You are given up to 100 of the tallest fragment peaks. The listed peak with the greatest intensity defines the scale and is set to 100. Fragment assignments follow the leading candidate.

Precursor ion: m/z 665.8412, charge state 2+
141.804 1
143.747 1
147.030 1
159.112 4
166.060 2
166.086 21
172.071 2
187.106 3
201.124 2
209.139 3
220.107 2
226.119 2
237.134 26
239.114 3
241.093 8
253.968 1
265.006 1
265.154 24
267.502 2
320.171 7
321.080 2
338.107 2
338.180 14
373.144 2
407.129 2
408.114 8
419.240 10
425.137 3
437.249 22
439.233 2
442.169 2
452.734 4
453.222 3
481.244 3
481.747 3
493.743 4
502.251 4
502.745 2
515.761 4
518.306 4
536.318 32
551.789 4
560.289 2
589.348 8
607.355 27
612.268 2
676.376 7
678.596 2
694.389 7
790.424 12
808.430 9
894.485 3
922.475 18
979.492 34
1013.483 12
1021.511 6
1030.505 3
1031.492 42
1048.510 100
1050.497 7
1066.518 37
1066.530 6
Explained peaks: 166.086 -> y1 | 265.154 -> y2 | 237.134 -> b2 | 338.180 -> b3 | 437.249 -> b4 | 536.318 -> b5 | 607.355 -> b6 | 694.389 -> b7 | 808.430 -> b8 | 922.475 -> b9 | 979.492 -> b10 | 1066.530 -> b11 | 320.171 -> b3-H2O | 419.240 -> b4-H2O | 518.306 -> b5-H2O | 589.348 -> b6-H2O | 676.376 -> b7-H2O | 790.424 -> b8-H2O | 452.734 -> b9-H2O²⁺ | 453.222 -> b9-NH3²⁺ | 481.244 -> b10-H2O²⁺ | 1048.510 -> b11-H2O | 209.139 -> a2 | 159.112 -> internal SV-CO | 172.071 -> internal NG | 187.106 -> internal SV | 201.124 -> internal TV | 239.114 -> internal HT | 373.144 -> internal SNNG | 481.747 -> b10-H2O²⁺ 13C
Peptide: VHTVVASNNGSVF (prob. 99%)
Chemical formula: C58H91N17O19; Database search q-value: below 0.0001; Source protein: Propionyl-CoA carboxylase alpha chain, mitochondrial (PCCA, P05165); Neutral mass: 1329.668 Da; Specificity: one end was not made by the enzyme; Order not fixed by the main ion series: V1-H2

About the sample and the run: In terms of species, the sample is from Homo sapiens. Recorded for this sample: strain: HCT116; material: cells; treatment: doxorubicin and biotin; dose: doxorubicin 1 µM; biotin 50 µM; time: 24 h; medium: McCoy's 5A with dialyzed FBS; extract: streptavidin enrichment of biotinylated proteins. Protease for the digest: trypsin. Mass spectrometer: Q Exactive. The peak lists were processed by MaxQuant, which moves fragments of known charge to their 1+ m/z.